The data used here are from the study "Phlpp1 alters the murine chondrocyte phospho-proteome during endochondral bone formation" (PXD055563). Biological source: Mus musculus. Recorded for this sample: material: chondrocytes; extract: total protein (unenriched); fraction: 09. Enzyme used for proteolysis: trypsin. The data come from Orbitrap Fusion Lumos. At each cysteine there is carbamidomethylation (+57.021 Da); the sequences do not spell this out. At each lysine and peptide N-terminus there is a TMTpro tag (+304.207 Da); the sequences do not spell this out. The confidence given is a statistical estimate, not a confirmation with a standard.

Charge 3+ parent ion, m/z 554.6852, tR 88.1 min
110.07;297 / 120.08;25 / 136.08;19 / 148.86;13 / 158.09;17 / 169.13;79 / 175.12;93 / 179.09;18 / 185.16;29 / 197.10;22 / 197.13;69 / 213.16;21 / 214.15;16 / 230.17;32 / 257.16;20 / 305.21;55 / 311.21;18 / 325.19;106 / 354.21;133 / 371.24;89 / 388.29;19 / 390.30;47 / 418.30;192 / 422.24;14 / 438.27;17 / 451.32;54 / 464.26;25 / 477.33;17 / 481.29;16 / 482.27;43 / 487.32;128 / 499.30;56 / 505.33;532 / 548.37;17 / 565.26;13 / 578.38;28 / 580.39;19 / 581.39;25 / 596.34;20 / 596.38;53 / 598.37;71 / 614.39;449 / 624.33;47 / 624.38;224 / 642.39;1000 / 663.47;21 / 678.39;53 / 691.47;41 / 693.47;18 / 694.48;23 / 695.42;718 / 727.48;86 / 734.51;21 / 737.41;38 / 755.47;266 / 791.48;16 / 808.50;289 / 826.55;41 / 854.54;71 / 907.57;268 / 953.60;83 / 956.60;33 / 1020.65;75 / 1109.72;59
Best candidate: ISHLVLPVQPVR - very strong
Modifications: only the fixed ones
Theoretical neutral mass: 1661.0313 Da
Cleavages seen: 10 of 11
Measured neutral mass: 1661.034 Da
Marked peaks: Imm-H 110.07, y(1)-NH3 158.09, int PV-CO 169.13, y(1) 175.12, int LV-CO 185.16, int PV 197.13, int LV 213.16, y(2)-NH3 257.16, whole tag 305.21, int PVQ 325.19, y(3)-NH3 354.21, y(3) 371.24, a(1) 390.30, b(1) 418.30, int PVQP 422.24, int LPVQ 438.27, a(2) 477.33, y(4)-H2O 481.29, y(4)-NH3 482.27, b(2)-H2O 487.32, y(4) 499.30, b(2) 505.33, y(5) 598.37, a(3) 614.39, b(3)-H2O 624.38, b(3) 642.39, y(6)-NH3 678.39, y(6) 695.42, a(4) 727.48, b(4) 755.47, y(7)-NH3 791.48, y(7) 808.50, a(5) 826.55, b(5) 854.54, y(8) 907.57, y(9) 1020.65